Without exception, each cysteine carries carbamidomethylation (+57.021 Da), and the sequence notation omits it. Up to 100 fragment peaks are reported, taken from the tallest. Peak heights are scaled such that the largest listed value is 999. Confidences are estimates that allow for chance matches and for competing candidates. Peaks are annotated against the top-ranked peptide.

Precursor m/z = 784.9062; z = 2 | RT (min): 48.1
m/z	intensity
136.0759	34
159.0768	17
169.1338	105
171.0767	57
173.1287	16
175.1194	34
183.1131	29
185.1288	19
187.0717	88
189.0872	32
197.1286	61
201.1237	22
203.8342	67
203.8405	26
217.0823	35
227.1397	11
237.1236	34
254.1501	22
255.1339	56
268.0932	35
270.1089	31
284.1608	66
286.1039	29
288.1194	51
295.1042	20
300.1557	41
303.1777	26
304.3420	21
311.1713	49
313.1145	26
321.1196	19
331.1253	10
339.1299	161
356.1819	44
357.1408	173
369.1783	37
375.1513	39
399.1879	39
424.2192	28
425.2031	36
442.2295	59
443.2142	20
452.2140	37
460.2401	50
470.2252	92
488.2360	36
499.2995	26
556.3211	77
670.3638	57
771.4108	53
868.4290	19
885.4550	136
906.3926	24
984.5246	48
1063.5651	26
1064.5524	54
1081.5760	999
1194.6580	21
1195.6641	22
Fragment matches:
175.12,y1 +R
303.18,y2 +Q
499.30,y4 +PV
556.32,y5 +G
670.36,y6 +N
771.41,y7 +T
885.46,y8 +N
984.52,y9 +V
1081.58,y10 +P
1194.66,y11 +L
187.07,b2 +AD
288.12,b3 +T
375.15,b4 +S
488.24,b5 +L
868.43,y8-NH3
1063.57,y10-H2O
1064.55,y10-NH3
270.11,b3-H2O
357.14,b4-H2O
470.23,b5-H2O
159.08,a2
460.24,a5
169.13,int PV-CO
171.08,int TS-H2O
173.13,int SL-CO
183.11,int SL-H2O
189.09,int TS
197.13,int PV
201.12,int SL
217.08,int DT
254.15,int GPV
311.17,int PVN
1195.66,y11 M+1
Candidates:
  ADTSLPVNTNGPVQR: secure
Formula: C65H109N21O24
Share of listed intensity explained: 72%
Bond coverage: 12 of 14

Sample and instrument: Peptides were produced with trypsin as the protease. Note that the instrument was Q Exactive.